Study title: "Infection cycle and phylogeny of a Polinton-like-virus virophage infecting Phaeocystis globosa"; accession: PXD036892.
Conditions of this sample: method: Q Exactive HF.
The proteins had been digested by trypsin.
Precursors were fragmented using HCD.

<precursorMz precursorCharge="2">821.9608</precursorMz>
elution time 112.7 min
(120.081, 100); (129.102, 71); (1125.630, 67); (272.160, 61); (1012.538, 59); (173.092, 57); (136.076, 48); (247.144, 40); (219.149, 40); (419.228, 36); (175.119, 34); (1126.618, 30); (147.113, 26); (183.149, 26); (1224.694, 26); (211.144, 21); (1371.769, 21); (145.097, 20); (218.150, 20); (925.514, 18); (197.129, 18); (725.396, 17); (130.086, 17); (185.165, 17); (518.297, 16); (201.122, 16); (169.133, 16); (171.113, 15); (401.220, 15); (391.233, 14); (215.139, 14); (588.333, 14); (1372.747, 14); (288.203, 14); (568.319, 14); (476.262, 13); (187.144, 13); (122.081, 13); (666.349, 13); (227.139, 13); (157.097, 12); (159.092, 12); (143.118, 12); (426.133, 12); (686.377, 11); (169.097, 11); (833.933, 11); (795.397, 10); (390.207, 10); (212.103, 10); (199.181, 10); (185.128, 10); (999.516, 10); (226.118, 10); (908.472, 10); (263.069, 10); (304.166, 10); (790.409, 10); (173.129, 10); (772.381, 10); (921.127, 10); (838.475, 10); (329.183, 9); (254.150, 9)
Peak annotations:
ion	m/z
y(1)+	147.113
y(2)+	218.150
y(5)+	588.333
y(6)+	725.396
y(7)+	838.475
y(8)+	925.514
y(9)+	1012.538
y(10)+	1125.630
y(11)+	1224.694
y(12)+	1371.769
y(12)++	686.377
b(2)+	173.092
b(3)+	272.160
b(4)+	419.228
b(5)+	518.297
y(1)-H2O+	129.102
y(1)-NH3+	130.086
y(2)-NH3+	201.122
y(3)-H2O+	329.183
y(8)-NH3+	908.472
b(3)-H2O+	254.150
b(4)-H2O+	401.220
a(2)+	145.097
a(4)+	391.233
int. AV-CO	143.118
int. AV	171.113
int. VF-CO	219.149
int. VF	247.144
imm(F)	120.081
Possible sequences:
1. TAVFVLSSLHQLEAK: 99%
PTMs: none; Chemical formula: C75H123N19O22; Monoisotopic mass: 1641.9090 Da; Mass error: -1.2 ppm; Matched intensity: 62%; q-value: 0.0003; Order not fixed by the main ion series: T1-A2, Q11-E13